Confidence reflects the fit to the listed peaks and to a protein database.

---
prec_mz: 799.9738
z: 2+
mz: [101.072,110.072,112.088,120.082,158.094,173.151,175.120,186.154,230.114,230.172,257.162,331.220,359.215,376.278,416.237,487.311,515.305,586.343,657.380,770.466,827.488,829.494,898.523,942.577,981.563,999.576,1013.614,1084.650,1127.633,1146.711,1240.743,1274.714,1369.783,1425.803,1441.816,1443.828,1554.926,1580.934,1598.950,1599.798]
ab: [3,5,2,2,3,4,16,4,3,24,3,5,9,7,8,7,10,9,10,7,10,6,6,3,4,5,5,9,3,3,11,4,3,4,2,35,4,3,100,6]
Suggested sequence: [+229.1629]-EGVAALGATQVVVR
Conf.: firm
Mods: a TMT 6/10/11-plex tag on the N-terminus
Molecular formula: C67[13C]4H124N19[15N]O21
Precursor error: -1.5 ppm
Matched intensity: 77%
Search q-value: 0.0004
Protein: Negative regulator of sigma24 activity (rseB, Q0K8M7)
Residues: 312-325
Neutral mass: 1597.933 Da
Marked peaks: 101.072: imm Q | 112.088: imm R-NH3 | 158.094: y1-NH3 | 175.120: y1 | 230.114: int TQ | 230.172: whole tag | 257.162: y2-NH3 | 331.220: a1 | 359.215: b1 | 416.237: b2 | 487.311: a3 | 515.305: b3 | 586.343: b4 | 657.380: b5 | 770.466: b6 | 827.488: b7 | 829.494: y8 | 898.523: b8 | 942.577: y9 | 981.563: b9-H2O | 999.576: b9 | 1013.614: y10 | 1084.650: y11 | 1127.633: b10 | 1240.743: y13 | 1598.950: prec

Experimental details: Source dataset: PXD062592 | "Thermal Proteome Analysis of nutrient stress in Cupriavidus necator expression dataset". Species of origin: Cupriavidus necator H16. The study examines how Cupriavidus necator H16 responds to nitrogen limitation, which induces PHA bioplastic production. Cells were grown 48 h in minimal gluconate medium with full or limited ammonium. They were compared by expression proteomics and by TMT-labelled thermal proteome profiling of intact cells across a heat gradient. Conditions of this sample: strain: H16; material: cells. The digest was prepared with trypsin. Note that the instrument was Q Exactive. The peak lists were processed by MaxQuant, which moves fragments of known charge to their 1+ m/z.